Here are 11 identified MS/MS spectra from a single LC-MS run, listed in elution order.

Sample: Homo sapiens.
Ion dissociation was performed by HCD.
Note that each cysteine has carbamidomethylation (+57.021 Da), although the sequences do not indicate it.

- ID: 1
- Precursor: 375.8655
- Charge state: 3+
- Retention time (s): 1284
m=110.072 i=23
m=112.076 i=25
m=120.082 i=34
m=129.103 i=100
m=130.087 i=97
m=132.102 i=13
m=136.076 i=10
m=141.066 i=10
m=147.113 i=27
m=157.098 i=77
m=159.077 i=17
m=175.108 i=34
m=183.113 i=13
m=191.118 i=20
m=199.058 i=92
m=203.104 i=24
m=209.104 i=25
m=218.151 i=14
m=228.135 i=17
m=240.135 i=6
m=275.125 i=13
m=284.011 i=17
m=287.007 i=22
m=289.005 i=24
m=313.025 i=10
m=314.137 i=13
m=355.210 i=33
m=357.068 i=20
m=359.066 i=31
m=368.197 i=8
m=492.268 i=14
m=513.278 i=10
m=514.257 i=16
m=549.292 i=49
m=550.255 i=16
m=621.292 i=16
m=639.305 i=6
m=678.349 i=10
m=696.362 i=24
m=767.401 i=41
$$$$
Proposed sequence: TTGVAFGHHAK (99%)
Peak annotations: 147.11 is y1, 218.15 is y2, 355.21 is y3, 492.27 is y4, 549.29 is y5, 696.36 is y6, 767.40 is y7, 203.10 is b2, 129.10 is y1-H2O, 130.09 is y1-NH3, 175.11 is a2, 228.14 is int GVA, 110.07 is immonium H, 120.08 is immonium F

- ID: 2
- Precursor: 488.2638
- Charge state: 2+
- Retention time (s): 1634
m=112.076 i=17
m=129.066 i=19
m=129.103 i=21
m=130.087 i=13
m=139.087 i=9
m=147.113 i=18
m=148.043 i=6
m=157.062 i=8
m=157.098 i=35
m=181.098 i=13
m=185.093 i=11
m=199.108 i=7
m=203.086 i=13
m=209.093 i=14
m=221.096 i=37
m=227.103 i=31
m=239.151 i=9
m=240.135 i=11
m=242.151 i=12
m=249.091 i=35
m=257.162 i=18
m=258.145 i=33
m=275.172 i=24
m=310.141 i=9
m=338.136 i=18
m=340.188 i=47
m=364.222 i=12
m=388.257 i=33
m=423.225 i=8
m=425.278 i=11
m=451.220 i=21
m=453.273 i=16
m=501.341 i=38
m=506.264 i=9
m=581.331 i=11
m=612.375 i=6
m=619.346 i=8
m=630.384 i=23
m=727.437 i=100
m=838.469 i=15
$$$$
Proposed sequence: M(ox)TPEIIQK (99%)
Peak annotations: 147.11 is y1, 275.17 is y2, 388.26 is y3, 501.34 is y4, 630.38 is y5, 727.44 is y6, 364.22 is y6++, 249.09 is b2, 129.10 is y1-H2O, 130.09 is y1-NH3, 257.16 is y2-H2O, 258.15 is y2-NH3, 612.38 is y5-H2O, 185.09 is b2-CH4SO, 221.10 is a2, 181.10 is int TP-H2O, 199.11 is int TP, 209.09 is int PE-H2O, 227.10 is int PE, 242.15 is int IQ, 340.19 is int PEI, 453.27 is int PEII, 581.33 is int PEIIQ

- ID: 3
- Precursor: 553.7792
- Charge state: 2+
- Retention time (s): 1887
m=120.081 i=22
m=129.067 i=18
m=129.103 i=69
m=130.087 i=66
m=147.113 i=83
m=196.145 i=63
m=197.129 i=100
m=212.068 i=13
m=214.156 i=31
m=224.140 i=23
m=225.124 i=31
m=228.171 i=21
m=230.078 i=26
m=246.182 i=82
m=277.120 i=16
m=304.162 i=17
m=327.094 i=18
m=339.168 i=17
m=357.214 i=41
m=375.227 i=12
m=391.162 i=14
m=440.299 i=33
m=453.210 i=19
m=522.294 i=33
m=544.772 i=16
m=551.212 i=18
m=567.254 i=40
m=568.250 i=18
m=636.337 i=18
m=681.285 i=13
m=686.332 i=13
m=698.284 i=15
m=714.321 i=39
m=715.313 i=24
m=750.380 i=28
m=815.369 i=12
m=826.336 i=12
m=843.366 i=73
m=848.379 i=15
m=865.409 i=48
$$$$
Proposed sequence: QLDNNFEVK (99%)
Peak annotations: 147.11 is y1, 246.18 is y2, 375.23 is y3, 522.29 is y4, 636.34 is y5, 750.38 is y6, 865.41 is y7, 129.10 is y1-H2O, 130.09 is y1-NH3, 228.17 is y2-H2O, 357.21 is y3-H2O, 848.38 is y7-NH3, 224.14 is b2-H2O, 225.12 is b2-NH3, 339.17 is b3-H2O, 453.21 is b4-H2O, 567.25 is b5-H2O, 714.32 is b6-H2O, 715.31 is b6-NH3, 843.37 is b7-H2O, 214.16 is a2, 544.77 is parent-H2O++, 230.08 is int DN, 277.12 is int FE, 391.16 is int NFE, 120.08 is immonium F

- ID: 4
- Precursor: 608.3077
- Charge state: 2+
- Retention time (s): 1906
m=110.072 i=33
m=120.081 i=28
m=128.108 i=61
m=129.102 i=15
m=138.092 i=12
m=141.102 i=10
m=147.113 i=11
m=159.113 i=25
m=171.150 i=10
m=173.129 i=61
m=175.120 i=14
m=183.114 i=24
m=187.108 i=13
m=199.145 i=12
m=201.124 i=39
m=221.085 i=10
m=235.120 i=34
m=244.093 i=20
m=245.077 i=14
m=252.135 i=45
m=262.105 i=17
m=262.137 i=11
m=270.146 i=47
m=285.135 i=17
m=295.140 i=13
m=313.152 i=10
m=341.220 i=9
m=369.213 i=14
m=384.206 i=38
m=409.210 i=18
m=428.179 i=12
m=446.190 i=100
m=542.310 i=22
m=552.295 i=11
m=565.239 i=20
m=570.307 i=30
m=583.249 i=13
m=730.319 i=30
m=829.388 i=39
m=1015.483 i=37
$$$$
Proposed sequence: VTSVVFHPSQD (99%)
Peak annotations: 262.11 is y2, 446.19 is y4, 583.25 is y5, 730.32 is y6, 829.39 is y7, 1015.48 is y9, 201.12 is b2, 244.09 is y2-H2O, 245.08 is y2-NH3, 428.18 is y4-H2O, 565.24 is y5-H2O, 183.11 is b2-H2O, 270.15 is b3-H2O, 369.21 is b4-H2O, 173.13 is a2, 159.11 is int SV-CO, 171.15 is int VV-CO, 187.11 is int SV, 199.15 is int VV, 235.12 is int HP, 285.14 is int FH, 295.14 is int PSQ-H2O, 313.15 is int PSQ, 384.21 is int VFH, 110.07 is immonium H, 120.08 is immonium F

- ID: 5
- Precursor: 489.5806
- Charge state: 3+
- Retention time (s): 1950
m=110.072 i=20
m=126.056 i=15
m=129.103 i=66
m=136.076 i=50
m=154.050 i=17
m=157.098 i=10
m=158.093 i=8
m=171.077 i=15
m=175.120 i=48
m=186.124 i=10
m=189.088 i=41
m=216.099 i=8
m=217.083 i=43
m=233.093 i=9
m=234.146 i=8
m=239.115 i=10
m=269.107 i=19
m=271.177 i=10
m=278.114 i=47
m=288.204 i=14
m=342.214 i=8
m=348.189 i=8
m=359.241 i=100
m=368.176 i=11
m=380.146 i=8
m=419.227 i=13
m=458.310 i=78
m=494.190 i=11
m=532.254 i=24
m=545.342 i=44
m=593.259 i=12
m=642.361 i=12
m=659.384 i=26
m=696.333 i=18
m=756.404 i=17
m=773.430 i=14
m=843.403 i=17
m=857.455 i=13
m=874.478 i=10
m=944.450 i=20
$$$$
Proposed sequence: SEYNVTNNSVALR (99%)
Peak annotations: 175.12 is y1, 288.20 is y2, 359.24 is y3, 458.31 is y4, 545.34 is y5, 659.38 is y6, 773.43 is y7, 874.48 is y8, 217.08 is b2, 380.15 is b3, 494.19 is b4, 593.26 is b5, 158.09 is y1-NH3, 271.18 is y2-NH3, 342.21 is y3-NH3, 642.36 is y6-NH3, 756.40 is y7-NH3, 857.46 is y8-NH3, 189.09 is a2, 216.10 is int TN, 278.11 is int YN, 136.08 is immonium Y

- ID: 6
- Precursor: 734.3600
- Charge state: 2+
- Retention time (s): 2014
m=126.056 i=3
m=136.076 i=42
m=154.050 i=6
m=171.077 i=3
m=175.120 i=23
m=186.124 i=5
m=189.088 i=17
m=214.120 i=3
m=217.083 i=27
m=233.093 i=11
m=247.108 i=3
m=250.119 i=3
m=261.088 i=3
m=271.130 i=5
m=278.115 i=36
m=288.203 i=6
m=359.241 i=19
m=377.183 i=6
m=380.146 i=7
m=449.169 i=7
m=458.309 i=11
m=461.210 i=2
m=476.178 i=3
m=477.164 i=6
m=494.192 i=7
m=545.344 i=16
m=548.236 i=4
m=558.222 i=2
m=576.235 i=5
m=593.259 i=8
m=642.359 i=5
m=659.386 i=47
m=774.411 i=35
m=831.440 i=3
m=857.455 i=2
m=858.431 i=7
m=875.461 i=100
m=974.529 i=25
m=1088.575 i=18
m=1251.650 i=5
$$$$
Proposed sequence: SEYNVTN(deam)NSVALR (98%)
Peak annotations: 175.12 is y1, 288.20 is y2, 359.24 is y3, 458.31 is y4, 545.34 is y5, 659.39 is y6, 774.41 is y7, 875.46 is y8, 974.53 is y9, 1088.58 is y10, 1251.65 is y11, 217.08 is b2, 380.15 is b3, 494.19 is b4, 593.26 is b5, 642.36 is y6-NH3, 857.46 is y8-H2O, 858.43 is y8-NH3, 476.18 is b4-H2O, 477.16 is b4-NH3, 576.24 is b5-NH3, 189.09 is a2, 186.12 is int NV-CO, 214.12 is int NV, 250.12 is int YN-CO, 278.12 is int YN, 377.18 is int YNV, 136.08 is immonium Y

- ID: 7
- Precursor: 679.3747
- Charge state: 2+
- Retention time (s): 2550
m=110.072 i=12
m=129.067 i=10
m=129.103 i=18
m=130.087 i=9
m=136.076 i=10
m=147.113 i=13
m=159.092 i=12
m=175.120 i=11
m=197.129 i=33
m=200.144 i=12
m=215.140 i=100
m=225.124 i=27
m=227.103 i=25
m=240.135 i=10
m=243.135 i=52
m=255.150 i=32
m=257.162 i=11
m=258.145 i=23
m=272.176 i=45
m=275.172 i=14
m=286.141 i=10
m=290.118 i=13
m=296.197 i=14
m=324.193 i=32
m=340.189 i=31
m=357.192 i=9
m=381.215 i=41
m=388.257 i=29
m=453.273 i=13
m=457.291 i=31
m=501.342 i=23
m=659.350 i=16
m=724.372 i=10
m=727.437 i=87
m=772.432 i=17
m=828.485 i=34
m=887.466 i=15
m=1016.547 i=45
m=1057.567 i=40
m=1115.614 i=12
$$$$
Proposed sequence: ELVGMTPEIIQK (99%)
Peak annotations: 147.11 is y1, 275.17 is y2, 388.26 is y3, 501.34 is y4, 727.44 is y6, 828.49 is y7, 1016.55 is y9, 1115.61 is y10, 243.14 is b2, 129.10 is y1-H2O, 130.09 is y1-NH3, 257.16 is y2-H2O, 258.15 is y2-NH3, 225.12 is b2-H2O, 324.19 is b3-H2O, 381.22 is b4-H2O, 215.14 is a2, 227.10 is int PE, 290.12 is int GMT, 340.19 is int PEI, 453.27 is int PEII

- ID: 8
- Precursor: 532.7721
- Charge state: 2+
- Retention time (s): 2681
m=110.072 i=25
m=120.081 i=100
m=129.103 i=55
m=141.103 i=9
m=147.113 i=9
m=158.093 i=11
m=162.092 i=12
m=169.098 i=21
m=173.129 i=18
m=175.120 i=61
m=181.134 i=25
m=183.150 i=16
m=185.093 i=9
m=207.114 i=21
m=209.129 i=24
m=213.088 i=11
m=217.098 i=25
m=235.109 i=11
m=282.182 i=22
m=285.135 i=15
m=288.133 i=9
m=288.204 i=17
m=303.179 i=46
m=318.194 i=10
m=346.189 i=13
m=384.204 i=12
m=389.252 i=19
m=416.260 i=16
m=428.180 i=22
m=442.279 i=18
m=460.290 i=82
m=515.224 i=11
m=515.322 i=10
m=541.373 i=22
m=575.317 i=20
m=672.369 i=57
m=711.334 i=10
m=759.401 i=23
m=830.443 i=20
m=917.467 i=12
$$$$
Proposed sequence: FSASPDATIR (99%)
Peak annotations: 175.12 is y1, 288.20 is y2, 389.25 is y3, 460.29 is y4, 575.32 is y5, 672.37 is y6, 759.40 is y7, 830.44 is y8, 917.47 is y9, 235.11 is b2, 158.09 is y1-NH3, 442.28 is y4-H2O, 217.10 is b2-H2O, 288.13 is b3-H2O, 207.11 is a2, 185.09 is int SP, 213.09 is int PD, 120.08 is immonium F

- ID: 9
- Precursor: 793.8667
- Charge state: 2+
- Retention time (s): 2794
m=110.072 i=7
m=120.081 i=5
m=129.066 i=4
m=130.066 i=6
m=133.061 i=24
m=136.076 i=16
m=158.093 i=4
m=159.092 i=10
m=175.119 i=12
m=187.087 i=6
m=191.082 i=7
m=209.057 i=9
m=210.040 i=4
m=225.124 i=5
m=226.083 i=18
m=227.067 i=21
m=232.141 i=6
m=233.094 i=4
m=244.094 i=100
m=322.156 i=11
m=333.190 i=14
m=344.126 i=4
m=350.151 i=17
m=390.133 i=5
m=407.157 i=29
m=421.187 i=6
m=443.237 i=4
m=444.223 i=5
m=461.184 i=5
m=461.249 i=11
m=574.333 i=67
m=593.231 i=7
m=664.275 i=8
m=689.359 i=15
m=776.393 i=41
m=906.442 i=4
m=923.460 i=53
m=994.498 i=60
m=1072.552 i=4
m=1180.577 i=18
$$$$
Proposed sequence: DQYWAFSDIQTGR (99%)
Peak annotations: 175.12 is y1, 232.14 is y2, 333.19 is y3, 461.25 is y4, 574.33 is y5, 689.36 is y6, 776.39 is y7, 923.46 is y8, 994.50 is y9, 1180.58 is y10, 244.09 is b2, 407.16 is b3, 593.23 is b4, 664.28 is b5, 158.09 is y1-NH3, 443.24 is y4-H2O, 444.22 is y4-NH3, 906.44 is y8-NH3, 226.08 is b2-H2O, 227.07 is b2-NH3, 390.13 is b3-NH3, 322.16 is int YW-CO, 350.15 is int YW, 421.19 is int YWA, 120.08 is immonium F, 136.08 is immonium Y, 159.09 is immonium W

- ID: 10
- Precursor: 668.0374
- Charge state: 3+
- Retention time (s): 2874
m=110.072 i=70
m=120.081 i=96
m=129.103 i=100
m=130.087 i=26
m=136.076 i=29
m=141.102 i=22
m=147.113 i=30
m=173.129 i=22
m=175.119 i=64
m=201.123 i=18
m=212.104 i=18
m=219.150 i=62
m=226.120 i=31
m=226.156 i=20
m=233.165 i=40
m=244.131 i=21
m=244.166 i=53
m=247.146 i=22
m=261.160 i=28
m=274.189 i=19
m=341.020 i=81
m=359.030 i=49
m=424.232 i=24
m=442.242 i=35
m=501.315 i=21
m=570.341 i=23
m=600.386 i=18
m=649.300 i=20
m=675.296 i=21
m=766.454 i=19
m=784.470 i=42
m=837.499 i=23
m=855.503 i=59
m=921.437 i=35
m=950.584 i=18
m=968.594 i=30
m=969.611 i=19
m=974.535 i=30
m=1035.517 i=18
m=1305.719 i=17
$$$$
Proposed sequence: VFDKSSEQILATLKGHTK (90%)
Peak annotations: 147.11 is y1, 442.24 is y4, 570.34 is y5, 784.47 is y7, 855.50 is y8, 968.59 is y9, 247.15 is b2, 921.44 is b8, 129.10 is y1-H2O, 130.09 is y1-NH3, 424.23 is y4-H2O, 766.45 is y7-H2O, 837.50 is y8-H2O, 950.58 is y9-H2O, 219.15 is a2, 244.13 is int DK, 110.07 is immonium H, 120.08 is immonium F

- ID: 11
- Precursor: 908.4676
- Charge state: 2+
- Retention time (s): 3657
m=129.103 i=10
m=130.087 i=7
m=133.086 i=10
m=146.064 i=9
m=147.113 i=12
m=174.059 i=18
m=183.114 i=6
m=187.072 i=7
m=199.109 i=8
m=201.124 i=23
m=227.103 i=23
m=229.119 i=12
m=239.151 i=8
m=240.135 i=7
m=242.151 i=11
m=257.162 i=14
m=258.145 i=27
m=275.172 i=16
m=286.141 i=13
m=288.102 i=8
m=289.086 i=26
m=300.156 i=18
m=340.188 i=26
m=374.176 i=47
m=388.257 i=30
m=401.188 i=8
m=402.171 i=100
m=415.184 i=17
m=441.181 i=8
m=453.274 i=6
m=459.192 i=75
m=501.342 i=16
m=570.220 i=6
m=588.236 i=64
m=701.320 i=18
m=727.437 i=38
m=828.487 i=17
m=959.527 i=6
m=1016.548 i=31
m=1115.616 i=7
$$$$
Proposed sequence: (ac)-MDLGELVGMTPEIIQK (99%)
Peak annotations: 147.11 is y1, 275.17 is y2, 388.26 is y3, 501.34 is y4, 727.44 is y6, 828.49 is y7, 959.53 is y8, 1016.55 is y9, 1115.62 is y10, 174.06 is b1, 289.09 is b2, 402.17 is b3, 459.19 is b4, 588.24 is b5, 701.32 is b6, 129.10 is y1-H2O, 130.09 is y1-NH3, 257.16 is y2-H2O, 258.15 is y2-NH3, 441.18 is b4-H2O, 570.22 is b5-H2O, 146.06 is a1, 374.18 is a3, 187.07 is int GE, 199.11 is int TP, 201.12 is int DL-CO, 227.10 is int PE, 229.12 is int DL, 242.15 is int IQ, 286.14 is int DLG, 300.16 is int LGE, 340.19 is int PEI, 415.18 is int DLGE, 453.27 is int PEII